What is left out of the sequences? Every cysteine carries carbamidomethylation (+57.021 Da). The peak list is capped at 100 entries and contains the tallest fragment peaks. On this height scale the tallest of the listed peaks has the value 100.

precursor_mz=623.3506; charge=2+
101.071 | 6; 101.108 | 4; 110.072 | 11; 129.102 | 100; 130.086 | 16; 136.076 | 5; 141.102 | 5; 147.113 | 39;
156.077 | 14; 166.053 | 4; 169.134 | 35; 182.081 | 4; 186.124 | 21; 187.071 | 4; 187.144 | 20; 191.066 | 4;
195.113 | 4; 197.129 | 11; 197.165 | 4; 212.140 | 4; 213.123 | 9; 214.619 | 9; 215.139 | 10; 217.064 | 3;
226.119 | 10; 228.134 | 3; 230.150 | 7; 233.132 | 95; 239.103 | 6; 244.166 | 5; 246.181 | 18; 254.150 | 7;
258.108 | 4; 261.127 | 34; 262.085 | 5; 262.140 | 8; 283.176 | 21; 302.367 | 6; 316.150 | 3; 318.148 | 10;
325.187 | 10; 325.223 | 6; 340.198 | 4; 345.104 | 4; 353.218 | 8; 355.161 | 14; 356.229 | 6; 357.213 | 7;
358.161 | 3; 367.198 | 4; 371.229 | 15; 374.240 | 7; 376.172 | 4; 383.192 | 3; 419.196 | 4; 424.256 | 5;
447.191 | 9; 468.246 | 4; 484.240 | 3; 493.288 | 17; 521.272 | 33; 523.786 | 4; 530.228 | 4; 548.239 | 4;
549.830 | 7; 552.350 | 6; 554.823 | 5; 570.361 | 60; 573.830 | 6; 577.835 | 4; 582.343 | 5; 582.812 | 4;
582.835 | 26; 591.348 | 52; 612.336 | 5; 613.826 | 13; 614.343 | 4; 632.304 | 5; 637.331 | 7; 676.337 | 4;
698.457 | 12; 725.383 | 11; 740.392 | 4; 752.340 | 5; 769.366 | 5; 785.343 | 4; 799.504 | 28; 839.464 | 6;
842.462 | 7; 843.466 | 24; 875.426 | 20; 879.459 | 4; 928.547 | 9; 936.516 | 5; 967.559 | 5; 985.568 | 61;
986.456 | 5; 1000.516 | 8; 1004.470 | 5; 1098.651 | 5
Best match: M[+15.9949]LGETKPVQVK, almost certain, 99%
Mods: oxidation on M1
Calculated mass: 1244.6799 Da
Precursor error: +5.4 ppm
Bonds covered: 9 of 10
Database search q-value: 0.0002
Peptide ends: one end was not made by the enzyme
Assigned peaks: 101.071 is Q immonium; 101.108 is K immonium; 129.102 is y1-H2O; 130.086 is y1-NH3; 147.113 is y1; 197.129 is b2-CH4SO; 233.132 is a2; 246.181 is y2; 254.150 is b3-CH4SO; 261.127 is b2; 318.148 is b3; 325.187 is int PVQ; 325.223 is int KPV; 356.229 is y3-H2O; 357.213 is y3-NH3; 374.240 is y3; 383.192 is b4-CH4SO; 419.196 is a4; 424.256 is int PVQV; 447.191 is b4; 484.240 is b5-CH4SO; 493.288 is y9(2+); 530.228 is b5-H2O; 548.239 is b5; 549.830 is y10(2+); 570.361 is y5; 591.348 is prec-CH4SO(2+); 612.336 is b6-CH4SO; 614.343 is prec-H2O(2+); 676.337 is b6; 698.457 is y6; 799.504 is y7; 928.547 is y8; 936.516 is b9-CH4SO; 967.559 is y9-H2O; 985.568 is y9; 1000.516 is b9; 1098.651 is y10

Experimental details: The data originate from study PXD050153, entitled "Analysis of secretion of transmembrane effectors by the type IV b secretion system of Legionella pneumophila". The material is from Legionella pneumophila. The digestion used trypsin. Which instrument and fragmentation? Q Exactive and HCD.